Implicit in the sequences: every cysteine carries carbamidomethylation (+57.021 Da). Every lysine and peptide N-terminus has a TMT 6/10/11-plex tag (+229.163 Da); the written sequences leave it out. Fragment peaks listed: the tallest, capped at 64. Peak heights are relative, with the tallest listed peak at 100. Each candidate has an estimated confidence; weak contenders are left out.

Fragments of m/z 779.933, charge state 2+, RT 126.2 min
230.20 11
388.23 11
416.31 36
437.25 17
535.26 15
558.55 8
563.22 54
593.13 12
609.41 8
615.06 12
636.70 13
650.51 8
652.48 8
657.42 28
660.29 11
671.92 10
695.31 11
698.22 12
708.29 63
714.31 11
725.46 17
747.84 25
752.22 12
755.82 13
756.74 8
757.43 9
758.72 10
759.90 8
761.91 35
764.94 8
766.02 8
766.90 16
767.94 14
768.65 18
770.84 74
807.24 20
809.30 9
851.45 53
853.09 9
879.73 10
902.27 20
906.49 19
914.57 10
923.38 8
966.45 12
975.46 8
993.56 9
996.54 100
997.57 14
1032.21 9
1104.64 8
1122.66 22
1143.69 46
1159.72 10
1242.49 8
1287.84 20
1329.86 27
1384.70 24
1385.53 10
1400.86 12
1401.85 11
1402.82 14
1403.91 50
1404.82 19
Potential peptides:
1) WFPLESAVQPR: 0.99
Monoisotopic mass: 1557.8507 Da
Explained intensity: 37%
Backbone bonds with an ion: 7 of 10
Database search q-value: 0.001
Neutral mass: 1557.851 Da
Stretches of unproven order: L4-E5, S6-V8
Annotated peaks:
- a1, 388.23
- b1, 416.31
- a2, 535.26
- b2, 563.22
- y6, 657.42
- b3, 660.29
- precursor-H2O²⁺, 770.84
- y9, 996.54
- y9 13C, 997.57
- y10, 1143.69
- b8, 1159.72
- b9, 1287.84
- b10, 1384.70
- b10 13C, 1385.53

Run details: Material from Paratrimastix pyriformis was analysed. Conditions of this sample: material: cells; tmt channels: differential centrifugation subcellular fractions (LOPIT). Protease for the digest: trypsin. The peptide ions were fragmented by CID; the mass spectrometer was Orbitrap Fusion. MS2 resolution: low (0.5 m/z tolerance).